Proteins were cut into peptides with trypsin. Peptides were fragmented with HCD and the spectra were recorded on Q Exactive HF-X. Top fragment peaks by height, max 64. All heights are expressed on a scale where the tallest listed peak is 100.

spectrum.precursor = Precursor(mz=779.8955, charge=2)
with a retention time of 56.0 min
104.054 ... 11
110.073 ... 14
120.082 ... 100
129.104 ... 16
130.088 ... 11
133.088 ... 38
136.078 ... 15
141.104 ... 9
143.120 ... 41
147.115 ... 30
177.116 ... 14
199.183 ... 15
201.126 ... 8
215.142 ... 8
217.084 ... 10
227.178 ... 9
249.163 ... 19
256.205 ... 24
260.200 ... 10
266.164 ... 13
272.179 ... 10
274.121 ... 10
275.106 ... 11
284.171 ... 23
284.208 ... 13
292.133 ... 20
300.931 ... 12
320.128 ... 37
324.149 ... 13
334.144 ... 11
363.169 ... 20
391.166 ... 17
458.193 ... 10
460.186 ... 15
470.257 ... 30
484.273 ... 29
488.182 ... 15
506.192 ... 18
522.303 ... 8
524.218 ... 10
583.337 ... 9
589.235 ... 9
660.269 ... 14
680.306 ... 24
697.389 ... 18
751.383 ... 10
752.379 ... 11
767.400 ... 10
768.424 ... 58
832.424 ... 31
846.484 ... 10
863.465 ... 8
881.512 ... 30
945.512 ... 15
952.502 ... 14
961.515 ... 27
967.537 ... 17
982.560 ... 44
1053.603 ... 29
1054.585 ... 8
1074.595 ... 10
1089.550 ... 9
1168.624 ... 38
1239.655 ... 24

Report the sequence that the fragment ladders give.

Precursor neutral mass is 1557.776 Da (m/z 779.8955, charge state 2+).

The y-ion series, read from the C-terminus, with a start of 19.018 (water plus a proton):
y1 147.115: +128.097 = K
y2 284.171: +137.056 = H
y3 470.257: +186.086 = W
y4 583.337: +113.080 = L/I
y5 697.389: +114.052 = N
y6 768.424: +71.035 = A
y7 881.512: +113.088 = L/I
y8 982.560: +101.048 = T
y9 1053.603: +71.043 = A
y10 1168.624: +115.021 = D
y11 1239.655: +71.031 = A
The whole peptide (MH+) lies 319.13 above the last y ion, matching a stretch that the mass alone does not identify

From a start of one proton (1.007), the b ions read from the N-terminal end:
b? 320.128: +319.121 = a stretch that the mass alone does not identify
b? 391.166: +71.038 = A
b? 506.192: +115.026 = D

Sequence with mass gaps: <gap 319.121>ADATLANLWHK. Each L may be isoleucine.

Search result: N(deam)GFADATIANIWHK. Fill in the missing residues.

- N(deam)GF: calculated 319.117, observed 319.121
Total: 1557.758 Da calculated, 1557.776 Da from the precursor.

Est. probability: 98%
Identified fragments: {"110.073": "immonium H", "120.082": "immonium F", "129.104": "y1-H2O", "130.088": "y1-NH3", "147.115": "y1", "215.142": "int(TI)", "266.164": "y2-H2O", "284.171": "y2", "292.133": "a3", "320.128": "b3", "324.149": "int(WH)", "334.144": "int(FAD)", "363.169": "a4", "391.166": "b4", "470.257": "y3", "488.182": "b5-H2O", "506.192": "b5", "583.337": "y4", "660.269": "b7-H2O", "697.389": "y5", "768.424": "y6", "881.512": "y7", "982.560": "y8", "1053.603": "y9", "1168.624": "y10", "1239.655": "y11"}